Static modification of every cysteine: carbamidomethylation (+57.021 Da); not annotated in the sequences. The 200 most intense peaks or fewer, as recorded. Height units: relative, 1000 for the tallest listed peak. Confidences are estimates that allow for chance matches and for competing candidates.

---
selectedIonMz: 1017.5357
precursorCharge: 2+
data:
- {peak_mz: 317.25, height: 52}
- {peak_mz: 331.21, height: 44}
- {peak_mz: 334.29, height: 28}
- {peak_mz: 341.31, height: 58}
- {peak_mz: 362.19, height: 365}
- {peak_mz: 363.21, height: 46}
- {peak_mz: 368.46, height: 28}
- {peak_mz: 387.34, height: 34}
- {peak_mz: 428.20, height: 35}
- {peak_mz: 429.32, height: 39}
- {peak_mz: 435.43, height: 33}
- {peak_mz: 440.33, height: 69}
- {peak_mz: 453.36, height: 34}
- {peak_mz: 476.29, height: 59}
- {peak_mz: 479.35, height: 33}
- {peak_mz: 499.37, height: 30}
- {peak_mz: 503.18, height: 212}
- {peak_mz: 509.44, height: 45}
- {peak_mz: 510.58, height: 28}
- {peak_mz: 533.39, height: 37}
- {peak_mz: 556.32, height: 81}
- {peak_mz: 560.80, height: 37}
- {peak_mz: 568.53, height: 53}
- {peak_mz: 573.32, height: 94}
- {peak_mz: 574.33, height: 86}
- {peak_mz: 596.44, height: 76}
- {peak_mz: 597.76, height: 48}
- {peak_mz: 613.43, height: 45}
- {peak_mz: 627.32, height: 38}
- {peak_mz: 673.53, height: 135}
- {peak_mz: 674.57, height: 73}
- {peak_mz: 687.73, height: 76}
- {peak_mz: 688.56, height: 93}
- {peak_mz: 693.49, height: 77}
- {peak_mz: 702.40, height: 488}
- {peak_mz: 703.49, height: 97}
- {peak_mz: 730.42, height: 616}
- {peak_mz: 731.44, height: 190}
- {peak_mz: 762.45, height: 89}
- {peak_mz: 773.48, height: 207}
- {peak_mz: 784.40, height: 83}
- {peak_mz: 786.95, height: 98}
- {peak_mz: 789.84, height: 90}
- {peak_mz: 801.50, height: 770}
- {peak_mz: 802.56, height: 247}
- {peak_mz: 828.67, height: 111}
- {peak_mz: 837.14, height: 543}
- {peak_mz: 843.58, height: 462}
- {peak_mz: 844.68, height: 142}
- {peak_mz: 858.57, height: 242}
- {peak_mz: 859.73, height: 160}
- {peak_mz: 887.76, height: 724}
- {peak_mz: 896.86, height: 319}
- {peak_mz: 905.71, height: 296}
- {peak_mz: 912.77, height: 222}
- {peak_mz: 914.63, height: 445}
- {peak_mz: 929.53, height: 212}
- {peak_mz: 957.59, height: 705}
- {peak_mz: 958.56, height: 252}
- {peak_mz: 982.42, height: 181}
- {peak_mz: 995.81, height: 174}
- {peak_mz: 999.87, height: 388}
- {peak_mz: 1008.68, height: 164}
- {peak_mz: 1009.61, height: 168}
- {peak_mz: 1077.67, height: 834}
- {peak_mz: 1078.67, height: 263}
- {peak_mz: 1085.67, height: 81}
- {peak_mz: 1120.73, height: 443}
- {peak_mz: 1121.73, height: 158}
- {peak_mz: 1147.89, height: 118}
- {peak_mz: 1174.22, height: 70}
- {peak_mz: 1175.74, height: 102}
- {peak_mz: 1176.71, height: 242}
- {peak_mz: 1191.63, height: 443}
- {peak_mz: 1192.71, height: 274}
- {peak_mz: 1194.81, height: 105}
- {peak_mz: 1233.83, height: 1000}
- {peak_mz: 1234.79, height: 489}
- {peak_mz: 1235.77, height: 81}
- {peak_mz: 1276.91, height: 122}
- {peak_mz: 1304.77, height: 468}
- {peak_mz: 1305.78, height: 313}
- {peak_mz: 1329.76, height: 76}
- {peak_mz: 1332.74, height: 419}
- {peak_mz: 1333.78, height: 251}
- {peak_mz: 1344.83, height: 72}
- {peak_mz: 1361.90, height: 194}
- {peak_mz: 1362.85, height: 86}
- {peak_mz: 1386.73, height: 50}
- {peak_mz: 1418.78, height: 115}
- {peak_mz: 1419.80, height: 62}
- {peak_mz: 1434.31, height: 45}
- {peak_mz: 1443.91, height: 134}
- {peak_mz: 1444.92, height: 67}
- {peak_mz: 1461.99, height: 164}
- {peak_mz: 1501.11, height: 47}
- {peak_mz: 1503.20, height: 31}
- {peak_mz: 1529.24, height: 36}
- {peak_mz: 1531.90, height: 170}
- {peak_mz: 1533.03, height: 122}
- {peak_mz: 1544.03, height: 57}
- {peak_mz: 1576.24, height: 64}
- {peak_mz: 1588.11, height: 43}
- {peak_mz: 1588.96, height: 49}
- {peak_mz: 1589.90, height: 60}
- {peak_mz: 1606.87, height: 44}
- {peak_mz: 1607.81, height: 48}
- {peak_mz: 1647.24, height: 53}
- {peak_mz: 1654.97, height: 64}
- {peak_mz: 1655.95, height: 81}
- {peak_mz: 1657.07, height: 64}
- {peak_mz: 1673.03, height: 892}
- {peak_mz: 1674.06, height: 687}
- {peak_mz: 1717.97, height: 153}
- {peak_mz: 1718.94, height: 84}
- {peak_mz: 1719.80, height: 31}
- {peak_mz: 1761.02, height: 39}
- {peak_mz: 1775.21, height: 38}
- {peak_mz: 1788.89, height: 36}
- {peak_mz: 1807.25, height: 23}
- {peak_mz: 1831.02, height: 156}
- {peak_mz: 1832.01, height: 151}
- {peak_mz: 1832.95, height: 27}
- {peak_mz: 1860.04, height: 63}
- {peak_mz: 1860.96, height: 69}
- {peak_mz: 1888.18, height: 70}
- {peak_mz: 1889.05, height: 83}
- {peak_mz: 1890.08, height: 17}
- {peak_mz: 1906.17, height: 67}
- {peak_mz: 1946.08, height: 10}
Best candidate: (-17.03)-QLHPNEVGVYALGGLGEIGK (99%)
Mods: cyclisation to pyroglutamate on the N-terminus
Molecular formula: C92H144N24O28
Error: -0.7 ppm
Bonds covered: 17 of 19
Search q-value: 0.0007
Measured neutral mass: 2033.057 Da
Annotated peaks: y13 (1233.83), y17 (1673.03), y11 (1077.67), b7 (801.50), b9 (957.59), y17 M+1 (1674.06), y8 (730.42), y17^2 (837.14), y13 M+1 (1234.79), b6 (702.40), b12 (1304.77), y9 (843.58), y10 (914.63), b10 (1120.73), b11 (1191.63), y14 (1332.74), b3 (362.19), b12 M+1 (1305.78), y18^2 (905.71), b11 M+1 (1192.71), y11 M+1 (1078.67), b9 M+1 (958.56), y14 M+1 (1333.78), b7 M+1 (802.56), b8 (858.57), y12 (1176.71), a9 (929.53), a7 (773.48), b13 (1361.90), y8 M+1 (731.44), b15 (1531.90), y15 (1461.99), precursor-H2O^2 (1008.68), b8 M+1 (859.73), b10 M+1 (1121.73), b18 (1831.02), b17 (1717.97), b18 M+1 (1832.01), y9 M+1 (844.68), y7 (673.53), y15-H2O (1443.91), b15 M+1 (1533.03), b14 (1418.78), b6 M+1 (703.49), b5 (573.32), b13 M+1 (1362.85), b17 M+1 (1718.94), b19 M+1 (1889.05), b7-NH3 (784.40), y17-NH3 (1655.95), b5-NH3 (556.32), y7 M+1 (674.57), b13-NH3 (1344.83), b19 (1888.18), y19-NH3 (1906.17), y17-H2O (1654.97), y17-NH3 M+1 (1657.07), a19 (1860.04), b14 M+1 (1419.80), b16 M+1 (1589.90), y3 (317.25), b16 (1588.96), b3 M+1 (363.21), y4-NH3 (429.32), a3 (334.29)

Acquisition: The sample material stems from Staphylococcus aureus subsp. aureus str. Newman. Sample conditions: strain: Newman; material: cells; medium: chemically defined medium without methionine; treatment: methionine addition after methionine deprivation; dose: 10 mM methionine. Proteins were proteolysed with trypsin. The fragment scans are low resolution (about ±0.5 m/z).